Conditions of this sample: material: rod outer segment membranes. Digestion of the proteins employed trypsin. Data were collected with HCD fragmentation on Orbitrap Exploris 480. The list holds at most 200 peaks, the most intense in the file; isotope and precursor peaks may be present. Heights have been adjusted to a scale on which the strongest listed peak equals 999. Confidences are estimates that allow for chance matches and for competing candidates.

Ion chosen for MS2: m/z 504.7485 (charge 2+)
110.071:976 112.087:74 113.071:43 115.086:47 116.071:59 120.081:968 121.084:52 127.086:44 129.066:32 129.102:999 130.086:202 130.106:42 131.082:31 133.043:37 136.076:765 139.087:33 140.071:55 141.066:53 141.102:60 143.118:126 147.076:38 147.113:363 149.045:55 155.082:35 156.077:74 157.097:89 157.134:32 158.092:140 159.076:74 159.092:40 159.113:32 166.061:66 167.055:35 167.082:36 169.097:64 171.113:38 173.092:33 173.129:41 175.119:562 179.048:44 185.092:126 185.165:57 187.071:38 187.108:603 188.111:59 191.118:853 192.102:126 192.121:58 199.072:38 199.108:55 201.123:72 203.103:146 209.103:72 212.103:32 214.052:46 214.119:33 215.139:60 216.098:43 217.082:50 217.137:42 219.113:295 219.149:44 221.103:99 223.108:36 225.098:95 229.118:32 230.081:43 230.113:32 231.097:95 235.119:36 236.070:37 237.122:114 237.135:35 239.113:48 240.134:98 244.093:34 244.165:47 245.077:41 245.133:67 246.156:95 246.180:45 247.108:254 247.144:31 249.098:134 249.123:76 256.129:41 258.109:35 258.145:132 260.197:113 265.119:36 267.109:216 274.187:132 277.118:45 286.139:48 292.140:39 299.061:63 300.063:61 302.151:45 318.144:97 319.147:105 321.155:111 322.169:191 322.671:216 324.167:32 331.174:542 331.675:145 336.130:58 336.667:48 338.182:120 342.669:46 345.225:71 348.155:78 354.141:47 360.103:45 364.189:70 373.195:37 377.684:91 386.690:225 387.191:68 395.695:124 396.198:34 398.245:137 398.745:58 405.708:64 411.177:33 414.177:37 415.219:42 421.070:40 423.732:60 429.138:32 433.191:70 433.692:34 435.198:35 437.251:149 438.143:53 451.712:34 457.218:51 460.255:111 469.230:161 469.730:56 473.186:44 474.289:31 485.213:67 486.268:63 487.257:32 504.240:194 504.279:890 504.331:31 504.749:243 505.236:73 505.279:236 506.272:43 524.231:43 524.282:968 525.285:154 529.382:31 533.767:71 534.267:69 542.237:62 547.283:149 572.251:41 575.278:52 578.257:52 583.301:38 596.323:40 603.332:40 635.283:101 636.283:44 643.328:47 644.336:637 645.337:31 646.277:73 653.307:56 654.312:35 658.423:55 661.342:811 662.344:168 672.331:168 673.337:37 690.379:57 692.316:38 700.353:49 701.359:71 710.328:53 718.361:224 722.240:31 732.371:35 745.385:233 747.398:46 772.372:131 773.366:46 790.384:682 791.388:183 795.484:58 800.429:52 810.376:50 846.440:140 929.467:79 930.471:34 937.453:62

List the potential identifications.
#1 AFEHSVYR: 0.99

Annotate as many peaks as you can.
y1 = 175.119; y2 = 338.182; y3 = 437.251; y4 = 524.282; y5 = 661.342; y5^2 = 331.174; y6 = 790.384; y6^2 = 395.695; y7 = 937.453; y7^2 = 469.230; b2 = 219.113; b3 = 348.155; b4 = 485.213; b5 = 572.251; y1-NH3 = 158.092; y2-NH3 = 321.155; y4-H2O = 506.272; y5-H2O = 643.328; y5-H2O^2 = 322.169; y6-H2O = 772.372; y6-H2O^2 = 386.690; b6-H2O = 653.307; a2 = 191.118; a4 = 457.218; p^2 = 504.749; int. SV-CO = 159.113; int. SV-H2O = 169.097; int. SV = 187.108; int. HS = 225.098; int. EH-CO = 239.113; int. EH-H2O = 249.098; int. FE-CO = 249.123; int. EH = 267.109; int. FE = 277.118; int. HSV = 324.167; int. EHS-H2O = 336.130; int. EHS = 354.141; int. FEH = 414.177; immonium H = 110.071; immonium R-NH3 = 112.087; immonium F = 120.081; immonium Y = 136.076; immonium F+i = 121.084; int. SV+i = 188.111; a2+i = 192.121; y5^2+i = 331.675; y6-H2O^2+i = 387.191; y6^2+i = 396.198; y7^2+i = 469.730; y4+i = 525.285; b6-H2O+i = 654.312; y5+i = 662.344; y6+i = 791.388